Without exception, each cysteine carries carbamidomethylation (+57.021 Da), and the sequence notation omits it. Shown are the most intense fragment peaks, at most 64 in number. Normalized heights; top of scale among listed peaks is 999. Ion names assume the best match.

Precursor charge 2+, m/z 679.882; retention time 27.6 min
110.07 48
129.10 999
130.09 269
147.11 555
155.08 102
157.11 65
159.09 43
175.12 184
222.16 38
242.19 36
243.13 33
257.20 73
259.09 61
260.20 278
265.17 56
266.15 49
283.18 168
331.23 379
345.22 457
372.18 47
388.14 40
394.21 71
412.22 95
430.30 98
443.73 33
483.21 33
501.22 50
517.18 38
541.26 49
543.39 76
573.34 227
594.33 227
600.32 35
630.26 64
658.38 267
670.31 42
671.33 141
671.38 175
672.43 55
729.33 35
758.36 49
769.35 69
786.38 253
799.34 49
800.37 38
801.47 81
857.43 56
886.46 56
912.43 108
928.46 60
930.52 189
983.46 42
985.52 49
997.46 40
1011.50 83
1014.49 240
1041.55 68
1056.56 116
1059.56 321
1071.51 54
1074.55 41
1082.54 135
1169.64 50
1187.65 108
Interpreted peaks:
y1 147.11
y2 260.20
y3 331.23
y4 430.30
y5 543.39
y6 672.43
y7 801.47
y8 930.52
y9 1059.56
y10 1187.65
y10++ 594.33
y1-H2O 129.10
y1-NH3 130.09
y2-H2O 242.19
y9-H2O 1041.55
y10-H2O 1169.64
b2-NH3 283.18
b3-NH3 412.22
b4-NH3 541.26
b5-NH3 670.31
b6-NH3 799.34
b7-NH3 912.43
b8-NH3 1011.50
b9-NH3 1082.54
internal-EL 243.13
internal-EE 259.09
internal-EEL 372.18
internal-EEE 388.14
internal-EEEL 501.22
internal-EEEE 517.18
Shortlist:
1. (+43.01)-KKEEEELVALK (prob. 0.99)
Modified residues: carbamylation on the N-terminus
Share of listed intensity explained: 59%
Backbone bonds with an ion: 10 of 10
Residues the ladder does not order: none

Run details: This one is from Homo sapiens. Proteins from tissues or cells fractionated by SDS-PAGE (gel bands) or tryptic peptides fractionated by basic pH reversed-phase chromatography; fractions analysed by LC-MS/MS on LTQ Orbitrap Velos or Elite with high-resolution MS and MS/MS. Sample conditions: clinical group: histologically normal; time: adult; material: esophagus; extract: basic reversed-phase peptide fractionation; method: basic reversed-phase fractionation, LTQ Orbitrap Velos; fraction: 10. The protein sample was treated with trypsin for digestion. Fragmentation was carried out by HCD.